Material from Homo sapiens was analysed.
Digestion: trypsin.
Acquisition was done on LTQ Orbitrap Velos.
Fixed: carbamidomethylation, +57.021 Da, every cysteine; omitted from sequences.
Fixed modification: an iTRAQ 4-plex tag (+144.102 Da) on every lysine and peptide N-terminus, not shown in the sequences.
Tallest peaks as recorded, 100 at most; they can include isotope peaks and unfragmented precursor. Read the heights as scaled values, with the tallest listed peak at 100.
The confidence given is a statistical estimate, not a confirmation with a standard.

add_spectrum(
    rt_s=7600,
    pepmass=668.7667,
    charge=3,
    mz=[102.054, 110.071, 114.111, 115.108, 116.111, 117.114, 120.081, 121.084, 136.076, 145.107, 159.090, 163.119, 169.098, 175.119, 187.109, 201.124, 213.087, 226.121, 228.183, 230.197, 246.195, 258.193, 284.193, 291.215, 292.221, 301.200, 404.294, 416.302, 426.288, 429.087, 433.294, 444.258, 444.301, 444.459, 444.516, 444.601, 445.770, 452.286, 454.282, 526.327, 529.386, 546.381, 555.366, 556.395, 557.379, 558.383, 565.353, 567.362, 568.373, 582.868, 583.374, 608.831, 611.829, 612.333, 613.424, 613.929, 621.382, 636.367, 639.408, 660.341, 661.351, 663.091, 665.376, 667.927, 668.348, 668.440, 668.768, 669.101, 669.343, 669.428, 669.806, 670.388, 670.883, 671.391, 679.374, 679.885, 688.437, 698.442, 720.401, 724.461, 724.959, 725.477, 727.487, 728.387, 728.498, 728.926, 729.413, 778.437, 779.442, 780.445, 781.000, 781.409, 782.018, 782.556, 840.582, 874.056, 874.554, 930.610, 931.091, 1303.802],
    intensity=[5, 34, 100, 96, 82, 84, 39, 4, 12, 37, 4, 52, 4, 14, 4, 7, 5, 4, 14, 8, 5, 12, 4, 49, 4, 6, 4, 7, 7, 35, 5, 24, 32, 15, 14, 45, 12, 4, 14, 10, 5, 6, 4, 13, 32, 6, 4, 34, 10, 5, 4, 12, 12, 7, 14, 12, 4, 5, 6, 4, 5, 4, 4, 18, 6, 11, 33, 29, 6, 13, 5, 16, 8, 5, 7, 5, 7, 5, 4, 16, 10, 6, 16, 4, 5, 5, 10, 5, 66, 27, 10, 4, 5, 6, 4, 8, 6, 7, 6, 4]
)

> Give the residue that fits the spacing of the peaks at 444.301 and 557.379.
The residue matching the gap of 113.078 is leucine or isoleucine (L/I), residue mass 113.084.

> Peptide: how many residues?
It has 14 residues.

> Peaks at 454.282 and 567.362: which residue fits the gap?
Spacing 113.080 -> leucine or isoleucine (L/I), residue mass 113.084.

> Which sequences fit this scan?
LSVILGLLKPDLYK
P(correct): 0.99

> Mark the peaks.
291.215 is y(1), 454.282 is y(2), 567.362 is y(3), 779.442 is y(5), 526.327 is y(6)++, 582.868 is y(7)++, 639.408 is y(8)++, 724.461 is y(10)++, 781.000 is y(11)++, 874.056 is y(13)++, 258.193 is b(1), 444.301 is b(3), 557.379 is b(4), 727.487 is b(6), 840.582 is b(7), 613.424 is b(9)++, 665.376 is y(4)-NH3, 426.288 is b(3)-H2O, 230.197 is a(1), 416.302 is a(3), 529.386 is a(4), 663.091 is p-NH3+++, 668.768 is p+++, 284.193 is int(ILG), 556.395 is int(GLLK), 136.076 is imm. Y, 145.107 is cleaved tag, 114.111 is tag reporter, 115.108 is tag reporter, 116.111 is tag reporter, 117.114 is tag reporter, 292.221 is y(1) iso1, 558.383 is b(4) iso1, 568.373 is y(3) iso1, 583.374 is y(7)++ iso1, 613.929 is b(9)++ iso1, 669.101 is p+++ iso1, 669.428 is p+++ iso2, 724.959 is y(10)++ iso1, 728.498 is b(6) iso1, 780.445 is y(5) iso1, 874.554 is y(13)++ iso1